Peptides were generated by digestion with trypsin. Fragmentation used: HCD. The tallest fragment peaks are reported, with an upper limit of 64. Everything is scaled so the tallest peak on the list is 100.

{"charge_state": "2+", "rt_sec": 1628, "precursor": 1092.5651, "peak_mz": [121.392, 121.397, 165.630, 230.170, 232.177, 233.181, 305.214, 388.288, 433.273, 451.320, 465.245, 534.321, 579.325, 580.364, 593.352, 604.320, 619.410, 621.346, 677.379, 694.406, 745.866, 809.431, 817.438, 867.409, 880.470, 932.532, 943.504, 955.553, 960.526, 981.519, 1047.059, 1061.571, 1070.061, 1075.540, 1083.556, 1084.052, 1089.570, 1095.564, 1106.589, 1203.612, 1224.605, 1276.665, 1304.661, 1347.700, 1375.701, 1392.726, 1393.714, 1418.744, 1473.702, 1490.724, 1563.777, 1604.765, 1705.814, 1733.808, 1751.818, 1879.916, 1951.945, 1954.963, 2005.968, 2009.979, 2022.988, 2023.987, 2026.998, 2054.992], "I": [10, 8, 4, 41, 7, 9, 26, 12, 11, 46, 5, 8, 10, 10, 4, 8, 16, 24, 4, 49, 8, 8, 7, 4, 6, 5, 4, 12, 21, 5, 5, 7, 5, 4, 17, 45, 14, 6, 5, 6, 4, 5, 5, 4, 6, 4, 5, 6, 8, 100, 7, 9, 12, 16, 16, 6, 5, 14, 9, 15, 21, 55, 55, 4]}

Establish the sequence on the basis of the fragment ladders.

The precursor appears at m/z 1092.5651 with charge 2+; its neutral mass is 2183.116 Da.

y ladder (C-terminus first), start = water + proton (19.018):
y1 451.320: +432.302 = K(+304.21)
y2 580.364: +129.044 = E
y3 694.406: +114.042 = N
y4 809.431: +115.025 = D
y5 880.470: +71.039 = A
y6 981.519: +101.049 = T
y7 1095.564: +114.045 = N
y8 1224.605: +129.041 = E
y 1563.777: +339.172 = a gap, not read here
From the last y ion to the whole peptide (MH+): 620.35 = maybe C(+57.02) + R, after taking off the terminal +304.21; order not shown

b series, N-terminal residue first, counted from a proton (1.007):
b1 465.245: +464.238 = C(+57.02) with the terminal +304.21
b2 621.346: +156.101 = R
b 960.526: +339.180 = a gap, not read here
b 1089.570: +129.044 = E
b 1203.612: +114.042 = N
b 1304.661: +101.049 = T
b 1375.701: +71.040 = A
b 1490.724: +115.023 = D
b 1604.765: +114.041 = N
b 1733.808: +129.043 = E
Whole peptide (MH+, less water) minus the last b ion: 432.30 = K(+304.21)

Result: (+304.21)-C(+57.02)R[339.180 Da]ENTADNEK(+304.21), incomplete where a mass is shown.

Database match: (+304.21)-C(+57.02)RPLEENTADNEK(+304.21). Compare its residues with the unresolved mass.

339.180 = PLE (calculated 339.179)
The whole peptide comes to 2183.114 Da, against 2183.116 measured.

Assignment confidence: very strong
Interpreted peaks:
1490.724	b10
694.406	y3
451.320	y1
1084.052	parent-NH3^2
305.214	cleaved tag
621.346	b2
960.526	b5
1083.556	parent-H2O^2
1733.808	b12
1089.570	b6
1705.814	a12
580.364	y2
1604.765	b11
1473.702	b10-NH3
745.866	b10^2
809.431	y4
604.320	b2-NH3
1563.777	y11
1061.571	a6
1375.701	b9
1203.612	b7
880.470	y5
1095.564	y7
932.532	a5
1304.661	b8
1276.665	a8
465.245	b1
981.519	y6
943.504	b5-NH3
677.379	y3-NH3
1347.700	a9
1224.605	y8
867.409	b12^2
593.352	a2